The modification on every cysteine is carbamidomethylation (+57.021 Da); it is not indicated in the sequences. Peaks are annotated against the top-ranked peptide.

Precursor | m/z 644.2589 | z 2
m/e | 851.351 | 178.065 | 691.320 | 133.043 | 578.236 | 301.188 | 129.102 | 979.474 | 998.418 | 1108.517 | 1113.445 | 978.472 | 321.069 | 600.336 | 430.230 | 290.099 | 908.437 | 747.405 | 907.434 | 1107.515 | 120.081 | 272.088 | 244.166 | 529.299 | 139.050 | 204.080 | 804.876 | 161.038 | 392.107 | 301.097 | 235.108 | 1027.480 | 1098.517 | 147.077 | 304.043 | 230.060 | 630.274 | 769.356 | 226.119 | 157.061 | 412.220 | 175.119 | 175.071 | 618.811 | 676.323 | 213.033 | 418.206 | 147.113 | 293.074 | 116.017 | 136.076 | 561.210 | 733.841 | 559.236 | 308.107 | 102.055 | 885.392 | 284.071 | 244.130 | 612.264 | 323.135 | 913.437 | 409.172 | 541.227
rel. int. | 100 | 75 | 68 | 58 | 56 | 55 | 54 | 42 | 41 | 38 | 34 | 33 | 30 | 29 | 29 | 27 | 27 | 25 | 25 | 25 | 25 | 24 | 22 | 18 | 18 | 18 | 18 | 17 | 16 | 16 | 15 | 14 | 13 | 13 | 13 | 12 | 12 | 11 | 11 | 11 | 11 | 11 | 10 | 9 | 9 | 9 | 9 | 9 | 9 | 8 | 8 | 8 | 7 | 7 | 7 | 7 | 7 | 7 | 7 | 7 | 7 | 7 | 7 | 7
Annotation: 175.119 y1 | 418.206 y3 | 578.236 y4 | 691.320 y5 | 851.351 y6 | 998.418 y7 | 1113.445 y8 | 175.071 b2 | 290.099 b3 | 561.210 y4-NH3 | 157.061 b2-H2O | 272.088 b3-H2O | 147.077 a2 | 102.055 imm E | 120.081 imm F | 133.043 imm C(cam)
Matches:
* SSDFCLCNER [confident]
Modified residues: only the fixed ones
Chemical formula: C50H78N16O20S2
Calculated monoisotopic mass: 1286.5020 Da
Mass error: +1.0 ppm
Explained intensity: 36%
Precursor neutral mass: 1286.503 Da

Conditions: Biological source: Borreliella burgdorferi. Experimental condition: run type: fraction series; strain: B31-5A4; extract: total proteome, high pH reversed-phase fractionation; fraction: fraction 7.